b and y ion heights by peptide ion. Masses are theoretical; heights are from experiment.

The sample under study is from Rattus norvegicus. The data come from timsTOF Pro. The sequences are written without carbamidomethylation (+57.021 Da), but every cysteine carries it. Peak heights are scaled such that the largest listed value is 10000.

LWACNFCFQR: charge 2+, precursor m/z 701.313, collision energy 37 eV
    1102.456	10000 = y8
    300.171	4661 = b2
    450.246	4436 = y3
    1031.419	4436 = y7
    645.281	3909 = b5
    757.345	3835 = y5
    871.388	3157 = y6
    531.238	3083 = b4
    371.208	2556 = b3
    610.277	1578 = y4

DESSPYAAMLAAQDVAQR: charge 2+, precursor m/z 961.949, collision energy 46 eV
    821.331	10000 = b8
    971.527	8018 = y9
    750.294	7329 = b7
    858.443	6436 = y8
    516.194	5645 = b5
    374.215	5547 = y3
    787.406	5146 = y7
    1244.642	5146 = y12
    1065.456	5049 = b10
    1173.604	4951 = y11
    1504.758	4851 = y14
    952.372	4456 = b9
    303.178	4355 = y2
    1407.705	4158 = y13
    716.369	4060 = y6
    1136.493	3169 = b11
    588.310	2773 = y5
    1102.567	2178 = y10

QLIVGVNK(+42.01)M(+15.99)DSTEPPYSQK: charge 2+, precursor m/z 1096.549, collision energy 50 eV
    719.372	10000 = y6
    355.234	6313 = b3
    848.415	6240 = y7
    511.324	6172 = b5
    242.150	5957 = b2
    362.203	5176 = y3
    610.392	4893 = b6
    724.435	4539 = b7
    275.171	4326 = y2
    525.267	4255 = y4
    894.541	4255 = b8
    622.320	3760 = y5
    454.302	3618 = b4
    949.463	3191 = y8
    1298.557	2695 = y11
    1156.603	2625 = b10
    1473.725	1631 = b13
    1243.635	1489 = b11

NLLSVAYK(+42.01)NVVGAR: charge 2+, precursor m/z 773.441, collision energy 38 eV
    1019.563	10000 = y9
    948.526	4150 = y8
    341.218	3181 = b3
    598.356	3110 = b6
    1205.664	3052 = y11
    615.357	2654 = y6
    785.463	2383 = y7
    303.178	2197 = y3
    1118.632	1940 = y10
    402.246	1841 = y4
    501.314	1783 = y5
    428.250	1669 = b4
    228.134	1170 = b2
    527.319	1141 = b5
    931.525	1041 = b8
    761.419	984 = b7
    246.156	927 = y2
    1318.748	856 = y12
    1243.704	770 = b11
    1371.763	285 = b13
    1144.636	128 = b10

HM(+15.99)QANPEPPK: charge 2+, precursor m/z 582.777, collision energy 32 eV
    341.218	10000 = y3
    285.102	3916 = b2
    824.336	3362 = b7
    880.452	3320 = y8
    695.293	3191 = b6
    244.166	2937 = y2
    598.240	2725 = b5
    567.314	2554 = y5
    413.160	2426 = b3
    681.357	2085 = y6
    752.394	1830 = y7
    1027.488	1617 = y9
    921.388	894 = b8

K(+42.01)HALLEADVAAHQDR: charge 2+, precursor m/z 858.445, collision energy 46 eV
    379.209	10000 = b3
    796.406	6543 = y7
    605.377	6431 = b5
    555.263	5405 = y4
    308.172	5029 = b2
    982.470	4702 = y9
    697.338	4648 = y6
    1337.681	4055 = y12
    626.300	3621 = y5
    911.433	3081 = y8
    1224.597	3027 = y11
    734.420	2920 = b6
    1161.626	2920 = b11
    492.293	2810 = b4
    1541.771	2756 = b14
    1019.552	2595 = b9
    920.484	2433 = b8
    1111.513	2433 = y10
    1408.718	2378 = y13
    1090.589	2271 = b10
    418.204	2108 = y3

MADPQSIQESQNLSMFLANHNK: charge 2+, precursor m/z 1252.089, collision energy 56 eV
    871.398	10000 = b8
    583.295	9663 = y5
    630.255	8135 = b6
    398.215	6777 = y3
    743.339	5762 = b7